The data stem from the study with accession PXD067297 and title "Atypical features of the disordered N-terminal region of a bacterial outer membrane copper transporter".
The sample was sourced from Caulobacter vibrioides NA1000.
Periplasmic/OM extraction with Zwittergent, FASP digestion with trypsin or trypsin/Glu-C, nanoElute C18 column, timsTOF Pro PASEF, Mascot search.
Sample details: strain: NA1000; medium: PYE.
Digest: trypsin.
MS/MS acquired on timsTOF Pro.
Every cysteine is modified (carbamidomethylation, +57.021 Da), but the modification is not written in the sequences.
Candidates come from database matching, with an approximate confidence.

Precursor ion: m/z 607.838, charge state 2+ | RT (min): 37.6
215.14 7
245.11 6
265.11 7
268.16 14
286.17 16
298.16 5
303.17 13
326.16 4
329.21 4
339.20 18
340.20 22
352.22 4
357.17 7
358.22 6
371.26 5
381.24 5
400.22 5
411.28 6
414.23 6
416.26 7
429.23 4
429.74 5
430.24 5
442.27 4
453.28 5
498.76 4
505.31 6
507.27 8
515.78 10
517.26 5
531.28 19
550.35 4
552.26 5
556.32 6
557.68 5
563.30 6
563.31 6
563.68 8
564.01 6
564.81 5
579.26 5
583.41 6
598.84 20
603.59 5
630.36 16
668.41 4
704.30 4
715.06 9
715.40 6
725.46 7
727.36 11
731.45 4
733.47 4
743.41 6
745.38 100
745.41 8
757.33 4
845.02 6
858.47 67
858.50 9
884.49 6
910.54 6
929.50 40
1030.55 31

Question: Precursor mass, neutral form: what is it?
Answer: Applying (m/z − 1.00728) × 2 yields 1213.661 Da.

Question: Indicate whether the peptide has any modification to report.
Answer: Modifications to report: none.

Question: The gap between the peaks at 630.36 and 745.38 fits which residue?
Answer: The spacing comes out at 115.02. That corresponds to aspartate (D), residue mass 115.03.

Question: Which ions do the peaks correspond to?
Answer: {"y3 +GAR": 303.17, "y4 +L": 416.26, "y5 +D": 531.28, "y6 +V": 630.36, "y7 +D": 745.38, "y8 +I": 858.47, "y8^2+": 429.74, "y9 +A": 929.50, "y10 +T": 1030.55, "y10^2+": 515.78, "b3 +ALT": 286.17, "y7-18": 727.36, "y10-17^2+": 507.27, "y11-18^2+": 563.31, "b3-18": 268.16, "b4-18": 339.20, "p-18^2+": 598.84, "internal LT": 215.14, "internal DLGA": 357.17}

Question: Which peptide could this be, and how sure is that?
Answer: ALTAIDVDLGAR
Est. probability: 99%

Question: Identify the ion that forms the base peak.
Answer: The ion y7 accounts for m/z 745.38: the last 7 residues (DVDLGAR), charge 1+.

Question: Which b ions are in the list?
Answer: b3.

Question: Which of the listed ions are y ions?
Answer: y3, y4, y5, y6, y7, y8, y9 and y10.